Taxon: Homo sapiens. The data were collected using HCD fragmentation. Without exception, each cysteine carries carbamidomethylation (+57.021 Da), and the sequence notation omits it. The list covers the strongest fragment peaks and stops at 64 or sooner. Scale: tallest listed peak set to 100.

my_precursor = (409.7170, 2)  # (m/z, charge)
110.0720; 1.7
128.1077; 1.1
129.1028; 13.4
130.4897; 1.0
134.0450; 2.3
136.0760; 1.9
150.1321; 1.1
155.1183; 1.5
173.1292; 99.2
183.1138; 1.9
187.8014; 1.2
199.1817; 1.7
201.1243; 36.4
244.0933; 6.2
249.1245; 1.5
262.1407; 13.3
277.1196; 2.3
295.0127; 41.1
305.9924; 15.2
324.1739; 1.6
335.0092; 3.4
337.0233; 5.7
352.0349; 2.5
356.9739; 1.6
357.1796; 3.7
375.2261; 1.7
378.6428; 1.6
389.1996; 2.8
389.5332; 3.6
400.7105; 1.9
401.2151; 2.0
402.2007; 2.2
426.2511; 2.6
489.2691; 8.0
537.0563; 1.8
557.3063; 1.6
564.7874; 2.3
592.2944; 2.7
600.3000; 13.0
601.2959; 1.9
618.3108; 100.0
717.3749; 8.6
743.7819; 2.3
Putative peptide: TVENIKD - confident, 99%
PTMs: none
Calculated monoisotopic mass: 817.4181 Da
Error: +1.6 ppm
Share of listed intensity explained: 70%
From protein: Cytoplasmic dynein 1 heavy chain 1 (DYNC1H1, Q14204)
Measured neutral mass: 817.419 Da
Order not shown by the fragments: none
Peak assignments:
ion	m/z
y1	134.0450
a2	173.1292
b2-H2O	183.1138
b2	201.1243
int(EN)	244.0933
y2	262.1407
int(ENI)	357.1796
y3	375.2261
p-H2O²⁺	400.7105
y4	489.2691
y5-H2O	600.3000
y5	618.3108
y6	717.3749